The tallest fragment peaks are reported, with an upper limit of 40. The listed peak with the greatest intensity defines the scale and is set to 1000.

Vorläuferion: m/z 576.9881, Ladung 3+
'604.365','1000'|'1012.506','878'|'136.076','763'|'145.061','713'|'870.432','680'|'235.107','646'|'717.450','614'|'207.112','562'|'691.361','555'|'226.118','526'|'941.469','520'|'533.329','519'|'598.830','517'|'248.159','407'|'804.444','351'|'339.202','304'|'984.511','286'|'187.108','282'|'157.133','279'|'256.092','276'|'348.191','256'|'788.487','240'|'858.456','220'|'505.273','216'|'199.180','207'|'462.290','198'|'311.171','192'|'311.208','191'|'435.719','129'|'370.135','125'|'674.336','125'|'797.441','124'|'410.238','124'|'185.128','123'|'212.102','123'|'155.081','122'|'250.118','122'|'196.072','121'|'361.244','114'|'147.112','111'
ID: LLREGADDAAIAATITK, probability 99%
Modified residues: none; Molecular formula: C74H129N21O26; Calculated monoisotopic mass: 1727.9418 Da; Mass error: +0.4 ppm; Matched intensity: 45%; Protein: Gluconolactonase (THSYN_03465, A0A2K8U4Z0); Location: 254-270; Organism: Candidatus Thiodictyon; Observed mass: 1727.942 Da; Order not shown by the fragments: L1-D8
Identified fragments: 147.112 = y1, 248.159 = y2, 361.244 = y3, 462.290 = y4, 533.329 = y5, 604.365 = y6, 717.450 = y7, 788.487 = y8, 870.432 = b8, 435.719 = b8^2, 941.469 = b9, 1012.506 = b10, 199.180 = a2, 984.511 = a10, 157.133 = int(AI-CO), 185.128 = int(AI)

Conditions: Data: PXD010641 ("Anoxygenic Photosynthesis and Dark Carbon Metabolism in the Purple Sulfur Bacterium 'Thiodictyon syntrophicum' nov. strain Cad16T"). The sample was prepared from Candidatus Thiodictyon syntrophicum str. Cad16. Purple sulfur bacterium str. Cad16T cultures were incubated in dialysis bags in the Lake Cadagno chemocline for three months. Samples were taken during day (light) and night (dark) to compare the proteome by label-free quantitative proteomics. Sample conditions: strain: Cad16T; genome: GCA_002813775.1; material: cells from in situ dialysis bag culture; medium: autotrophic Pfennig's medium II; setting: Lake Cadagno chemocline, in situ. Cleaved with trypsin. The fragmentation method was HCD, and the measurements were made on Q Exactive.